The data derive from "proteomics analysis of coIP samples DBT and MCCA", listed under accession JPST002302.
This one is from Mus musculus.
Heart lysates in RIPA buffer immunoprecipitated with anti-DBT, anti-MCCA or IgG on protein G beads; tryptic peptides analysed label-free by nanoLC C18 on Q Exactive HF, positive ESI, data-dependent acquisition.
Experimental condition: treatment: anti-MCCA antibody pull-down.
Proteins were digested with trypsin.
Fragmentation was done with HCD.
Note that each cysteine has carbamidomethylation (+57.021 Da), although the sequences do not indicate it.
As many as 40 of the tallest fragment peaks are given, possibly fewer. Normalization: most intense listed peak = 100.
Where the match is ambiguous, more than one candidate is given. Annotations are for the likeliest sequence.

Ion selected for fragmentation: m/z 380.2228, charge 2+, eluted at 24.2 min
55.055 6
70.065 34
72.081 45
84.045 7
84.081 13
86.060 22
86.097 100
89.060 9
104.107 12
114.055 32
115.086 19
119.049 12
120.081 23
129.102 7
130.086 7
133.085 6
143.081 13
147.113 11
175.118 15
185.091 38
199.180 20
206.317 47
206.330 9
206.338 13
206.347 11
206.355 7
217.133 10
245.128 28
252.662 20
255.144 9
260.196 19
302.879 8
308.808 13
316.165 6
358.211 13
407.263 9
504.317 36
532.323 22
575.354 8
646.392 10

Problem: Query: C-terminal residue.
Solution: The residue is lysine (K).

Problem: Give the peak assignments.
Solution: 86.097 imm(L/I), 185.091 b2+, 504.317 y4+, 70.065 imm(P), 114.055 b1+, 245.128 int PF, 120.081 imm(F), 86.060 a1+, 252.662 y4++, 115.086 int AA-CO, 260.196 y2+, 143.081 int AA, 358.211 int PFL, 84.081 imm(K-NH3), 147.113 y1+, 646.392 y6+, 217.133 int PF-CO, 407.263 y3+, 575.354 y5+, 129.102 y1-H2O+, 130.086 y1-NH3+, 316.165 int APF

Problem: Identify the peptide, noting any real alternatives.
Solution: (+42.01)-AAAPFLK
Posterior probability: 0.99

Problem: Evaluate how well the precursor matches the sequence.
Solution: Error in ppm: -2.1 (calculated m/z 380.2236).